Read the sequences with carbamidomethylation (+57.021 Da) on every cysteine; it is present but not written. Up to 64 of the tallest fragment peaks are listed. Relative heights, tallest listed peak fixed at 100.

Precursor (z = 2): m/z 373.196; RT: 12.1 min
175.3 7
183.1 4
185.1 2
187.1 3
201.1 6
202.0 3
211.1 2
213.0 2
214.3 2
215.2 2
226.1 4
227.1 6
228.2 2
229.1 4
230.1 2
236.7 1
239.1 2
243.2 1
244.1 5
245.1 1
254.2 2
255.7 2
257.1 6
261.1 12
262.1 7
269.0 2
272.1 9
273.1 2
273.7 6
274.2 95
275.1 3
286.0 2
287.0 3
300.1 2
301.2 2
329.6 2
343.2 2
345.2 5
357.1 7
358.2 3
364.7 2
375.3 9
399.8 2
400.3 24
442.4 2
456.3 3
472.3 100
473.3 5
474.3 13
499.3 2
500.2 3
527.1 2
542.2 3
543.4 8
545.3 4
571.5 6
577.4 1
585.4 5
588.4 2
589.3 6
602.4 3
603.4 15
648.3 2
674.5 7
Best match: ADSTPVR
Reliability: 75%
Also possible: EAAEGLR (5%); other (20%)
Another sequence also explains some of the peaks.
What each peak is, taking the likeliest candidate: {"y1": 175.3, "b2": 187.1, "y2 or b3": 274.2, "b4-H2O": 357.1, "b4": 375.3, "y4 or b5": 472.3, "a6": 543.4, "b6": 571.5, "y6": 674.5}

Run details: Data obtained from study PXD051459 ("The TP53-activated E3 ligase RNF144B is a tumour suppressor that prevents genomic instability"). The sample is from Mus musculus. The study asks which proteins the TP53 target E3 ubiquitin ligase RNF144B controls during suppression of transformation. Oncogene-expressing (E1A and HRas G12V) mouse embryonic fibroblasts carrying a control shRNA against Renilla luciferase or an shRNA against Rnf144b were compared by label-free steady-state proteomics in three biological replicates each. Experimental condition: material: oncogene-expressing (E1A, HRas G12V) mouse embryonic fibroblasts; genotype: control shRNA (Renilla); medium: DMEM with 10% FBS. Cleaved with trypsin. Acquisition details: instrument Orbitrap Eclipse, fragmentation HCD. Fragment tolerance: 0.5 m/z.